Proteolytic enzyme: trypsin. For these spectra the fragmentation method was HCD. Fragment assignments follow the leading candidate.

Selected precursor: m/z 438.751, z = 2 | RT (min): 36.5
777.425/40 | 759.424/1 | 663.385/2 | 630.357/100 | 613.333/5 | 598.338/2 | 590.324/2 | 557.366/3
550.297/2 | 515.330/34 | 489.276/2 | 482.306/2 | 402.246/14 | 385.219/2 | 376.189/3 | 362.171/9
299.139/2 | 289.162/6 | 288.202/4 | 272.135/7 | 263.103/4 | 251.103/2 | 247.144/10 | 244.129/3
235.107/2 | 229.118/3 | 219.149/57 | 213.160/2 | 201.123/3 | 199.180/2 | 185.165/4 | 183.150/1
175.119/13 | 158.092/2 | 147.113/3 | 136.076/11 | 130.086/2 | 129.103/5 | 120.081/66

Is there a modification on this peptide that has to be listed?
No, there is none to report.

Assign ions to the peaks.
630.357 -> y5, 120.081 -> imm(F), 219.149 -> a2, 777.425 -> y6, 515.330 -> y4, 402.246 -> y3, 175.119 -> y1, 247.144 -> b2, 362.171 -> b3, 272.135 -> y2-NH3, 289.162 -> y2, 613.333 -> y5-NH3, 263.103 -> FD internal, 229.118 -> DL internal, 376.189 -> FDL internal, 201.123 -> DL-CO internal, 385.219 -> y3-NH3, 235.107 -> FD-CO internal, 158.092 -> y1-NH3

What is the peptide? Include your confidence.
VFDLINR
Reliability: 0.99
Other candidates: none close

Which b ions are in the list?
b2 and b3.